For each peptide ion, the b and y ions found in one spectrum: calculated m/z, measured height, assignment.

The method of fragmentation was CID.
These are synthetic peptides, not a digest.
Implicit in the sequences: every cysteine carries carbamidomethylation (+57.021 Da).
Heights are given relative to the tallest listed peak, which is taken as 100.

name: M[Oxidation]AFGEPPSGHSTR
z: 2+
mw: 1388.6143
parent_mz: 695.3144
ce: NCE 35
peak_mz: [219.080, 276.167, 322.659, 363.199, 366.148, 371.186, 419.712, 423.170, 484.233, 500.258, 512.744, 514.219, 552.212, 557.279, 586.278, 608.259, 621.797, 644.311, 649.265, 741.364, 746.318, 833.350, 838.417, 890.371, 967.459, 1024.481, 1027.430, 1114.462, 1171.549, 1215.510, 1242.586]
intensity: [3, 1, 1, 3, 9, 1, 8, 2, 1, 1, 1, 1, 26, 3, 8, 1, 1, 1, 5, 4, 1, 2, 100, 1, 5, 16, 3, 1, 5, 1, 1]
assignment: ["b_2", "y_2", "y_6^2", "y_3", "b_3", "y_7^2", "y_8^2", "b_4", "y_9^2", "y_4", "y_10^2", "b_10^2", "b_5", "y_5", "y_11^2", "b_12^2", "y_12^2", "y_6", "b_6", "y_7", "b_7", "b_8", "y_8", "b_9", "y_9", "y_10", "b_10", "b_11", "y_11", "b_12", "y_12"]

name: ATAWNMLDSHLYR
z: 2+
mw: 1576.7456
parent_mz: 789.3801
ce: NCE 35
peak_mz: [244.129, 338.182, 430.208, 451.266, 452.238, 517.758, 544.251, 564.251, 574.779, 588.325, 620.793, 667.819, 675.292, 675.357, 702.324, 753.862, 903.403, 903.468, 990.435, 1034.509, 1127.494, 1148.552, 1240.578, 1334.631, 1403.641, 1405.668]
intensity: [1, 23, 7, 24, 14, 4, 13, 3, 10, 34, 3, 15, 100, 100, 8, 18, 63, 63, 6, 35, 8, 33, 8, 4, 2, 15]
assignment: ["b_3", "y_2", "b_4", "y_3", "y_7^2", "y_8^2", "b_5", "b_10^2", "y_9^2", "y_4", "b_11^2", "y_10^2", "b_6", "y_5", "b_12^2", "y_12^2", "b_8", "y_7", "b_9", "y_8", "b_10", "y_9", "b_11", "y_10", "b_12", "y_11"]

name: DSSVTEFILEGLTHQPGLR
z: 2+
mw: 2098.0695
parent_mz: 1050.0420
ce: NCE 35
peak_mz: [345.224, 442.277, 490.214, 570.336, 619.257, 667.383, 707.395, 740.917, 765.378, 766.325, 808.442, 855.962, 877.933, 879.409, 905.497, 906.444, 921.526, 949.013, 978.548, 992.529, 1107.591, 1121.536, 1178.558, 1220.675, 1333.759, 1392.689, 1480.827, 1529.748, 1657.807, 1809.986, 1924.965]
intensity: [2, 100, 2, 27, 6, 5, 51, 7, 1, 16, 57, 10, 8, 30, 5, 6, 5, 11, 94, 75, 75, 17, 11, 78, 27, 6, 26, 16, 51, 6, 7]
assignment: ["y_3", "y_4", "b_5", "y_5", "b_6", "y_12^2", "y_6", "y_13^2", "b_14^2", "b_7", "y_7", "y_15^2", "b_16^2", "b_8", "y_16^2", "b_17^2", "y_8", "y_17^2", "y_9", "y_18^2", "y_10", "b_10", "b_11", "y_11", "y_12", "b_13", "y_13", "b_14", "b_15", "y_16", "b_18"]

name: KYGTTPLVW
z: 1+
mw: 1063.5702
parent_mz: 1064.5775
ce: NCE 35
peak_mz: [304.166, 349.187, 417.250, 450.235, 514.302, 551.282, 615.350, 648.335, 716.398, 761.419, 773.419, 860.488, 936.483]
intensity: [1, 1, 1, 3, 14, 22, 6, 1, 1, 15, 2, 100, 8]
assignment: ["y_2", "b_3", "y_3", "b_4", "y_4", "b_5", "y_5", "b_6", "y_6", "b_7", "y_7", "b_8", "y_8"]

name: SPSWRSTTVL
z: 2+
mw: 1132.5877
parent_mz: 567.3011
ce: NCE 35
peak_mz: [185.092, 231.170, 272.124, 307.656, 332.218, 351.172, 401.696, 433.266, 452.220, 458.203, 475.259, 501.754, 520.298, 523.785, 614.305, 676.399, 701.337, 802.384, 862.478, 903.432, 949.510, 1002.500, 1046.563]
intensity: [4, 7, 2, 1, 2, 1, 3, 1, 12, 7, 8, 100, 2, 8, 9, 7, 4, 10, 5, 21, 9, 11, 1]
assignment: ["b_2", "y_2", "b_3", "b_5^2", "y_3", "b_6^2", "b_7^2", "y_4", "b_8^2", "b_4", "y_8^2", "b_9^2", "y_5", "y_9^2", "b_5", "y_6", "b_6", "b_7", "y_7", "b_8", "y_8", "b_9", "y_9"]

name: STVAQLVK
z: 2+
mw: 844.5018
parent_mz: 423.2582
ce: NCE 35
peak_mz: [147.113, 189.087, 244.166, 246.181, 288.155, 329.218, 359.193, 359.265, 379.742, 487.251, 487.324, 558.361, 600.335, 657.429, 699.404, 758.477]
intensity: [9, 31, 1, 9, 4, 11, 8, 8, 2, 10, 10, 48, 7, 100, 17, 1]
assignment: ["y_1", "b_2", "y_4^2", "y_2", "b_3", "y_6^2", "b_4", "y_3", "y_7^2", "b_5", "y_4", "y_5", "b_6", "y_6", "b_7", "y_7"]